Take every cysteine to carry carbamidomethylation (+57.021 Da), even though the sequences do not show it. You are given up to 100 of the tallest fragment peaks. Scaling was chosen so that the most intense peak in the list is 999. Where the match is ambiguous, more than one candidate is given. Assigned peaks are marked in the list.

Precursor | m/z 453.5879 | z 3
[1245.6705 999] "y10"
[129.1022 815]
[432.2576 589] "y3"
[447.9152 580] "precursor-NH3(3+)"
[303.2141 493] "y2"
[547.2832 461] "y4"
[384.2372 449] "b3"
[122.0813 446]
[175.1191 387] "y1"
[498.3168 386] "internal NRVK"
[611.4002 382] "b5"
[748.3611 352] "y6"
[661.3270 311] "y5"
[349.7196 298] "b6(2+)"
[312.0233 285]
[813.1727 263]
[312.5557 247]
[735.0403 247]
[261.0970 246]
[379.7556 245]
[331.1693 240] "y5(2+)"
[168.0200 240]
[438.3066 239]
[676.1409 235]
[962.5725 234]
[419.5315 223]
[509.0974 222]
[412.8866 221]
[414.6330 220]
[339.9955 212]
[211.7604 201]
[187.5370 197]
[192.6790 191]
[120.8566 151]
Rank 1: LNRVKSNDEKR
ID confidence: 99%
Modifications: none
Elemental formula: C55H99N21O19
Monoisotopic mass: 1357.7426 Da
Error: -0.5 ppm
Share of listed intensity explained: 52%
Cleavages seen: 8 of 10
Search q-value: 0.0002
Source protein: Large ribosomal subunit protein eL21 (rpl-21, P34334)
Precursor neutral mass: 1357.742 Da
Cleavage: one end was not made by the enzyme
Order not shown by the fragments: N2-R3, V4-K5

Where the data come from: The sample was obtained from Caenorhabditis elegans. Sample details: strain: syp-4::ha(ie29); gfp::cosa-1(meIs8); genotype: HA-tagged SYP-4, GFP-tagged COSA-1; material: meiotic nuclei from germline; time: young adult (48 hours after L1); medium: peptone-enriched nematode growth medium with E. coli OP50; treatment: bait: anti-HA antibody (SYP-4::HA); extract: anti-HA immunoprecipitation, in-gel digestion. Proteolysis: chymotrypsin.